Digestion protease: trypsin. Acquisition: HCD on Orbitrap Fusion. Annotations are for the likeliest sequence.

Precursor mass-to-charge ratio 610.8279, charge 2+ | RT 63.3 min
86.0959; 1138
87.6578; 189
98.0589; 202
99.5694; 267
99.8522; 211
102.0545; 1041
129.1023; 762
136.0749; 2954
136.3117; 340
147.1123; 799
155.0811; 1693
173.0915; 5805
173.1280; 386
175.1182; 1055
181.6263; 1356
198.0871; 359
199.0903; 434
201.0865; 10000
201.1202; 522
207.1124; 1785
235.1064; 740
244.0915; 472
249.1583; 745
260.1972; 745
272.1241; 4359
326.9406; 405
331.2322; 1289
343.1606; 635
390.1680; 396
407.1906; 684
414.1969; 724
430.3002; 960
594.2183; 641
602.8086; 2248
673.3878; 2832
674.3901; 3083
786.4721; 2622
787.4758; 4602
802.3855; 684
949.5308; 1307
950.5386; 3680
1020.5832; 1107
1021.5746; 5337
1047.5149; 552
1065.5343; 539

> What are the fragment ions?
147.1123	y(1)
260.1972	y(2)
331.2322	y(3)
430.3002	y(4)
673.3878	y(6)
786.4721	y(7)
949.5308	y(8)
1020.5832	y(9)
201.0865	b(2)
272.1241	b(3)
129.1023	y(1)-H2O
173.0915	a(2)
207.1124	internal AY-CO
235.1064	internal AY
244.0915	internal NE
343.1606	internal NEV
414.1969	internal NEVA
86.0959	L/I immonium
102.0545	E immonium
136.0749	Y immonium

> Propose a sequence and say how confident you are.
{"AEAYLNEVALK": "99%"}

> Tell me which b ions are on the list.
b2 and b3.

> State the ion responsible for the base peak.
You are looking at b(2) at m/z 201.0865, which corresponds to the first 2 residues (AE), charge 1+.

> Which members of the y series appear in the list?
y1, y2, y3, y4, y6, y7, y8 and y9.